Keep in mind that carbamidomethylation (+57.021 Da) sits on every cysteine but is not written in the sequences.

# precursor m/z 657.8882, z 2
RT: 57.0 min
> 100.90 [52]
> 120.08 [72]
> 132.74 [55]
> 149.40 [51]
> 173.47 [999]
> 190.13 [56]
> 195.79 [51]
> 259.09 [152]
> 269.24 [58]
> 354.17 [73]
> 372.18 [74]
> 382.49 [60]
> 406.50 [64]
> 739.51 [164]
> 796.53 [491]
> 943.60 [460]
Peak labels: 120.08 (imm(F)), 259.09 (b2), 354.17 (b3-H2O), 372.18 (b3), 739.51 (y7), 796.53 (y8), 943.60 (y9)
First choice: EEIFGPVVAIIK (90%)
PTMs: none; Formula: C63H103N13O17; Intensity explained: 51%; Organism: Schizosaccharomyces japonicus; Precursor neutral mass: 1313.762 Da; Residues whose order the peaks leave open: P6-K12

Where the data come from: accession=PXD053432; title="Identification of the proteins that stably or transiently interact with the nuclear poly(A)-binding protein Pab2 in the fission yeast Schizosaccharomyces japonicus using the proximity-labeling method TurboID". Derived from Schizosaccharomyces japonicus. The study asks which proteins stably or transiently associate with the nuclear poly(A)-binding protein Pab2 in fission yeast Schizosaccharomyces japonicus, as part of work on Pab2's role in centromeric heterochromatin. Biotinylated proteins from a strain expressing Pab2-TurboID were compared with those from the untagged parental strain. Recorded for this sample: material: vegetative cells; genotype: Pab2-TurboID fusion; treatment: bait: Pab2-TurboID proximity labeling; extract: streptavidin enrichment of biotinylated proteins. Proteolytic enzyme: trypsin. Instrument: Orbitrap Fusion, HCD.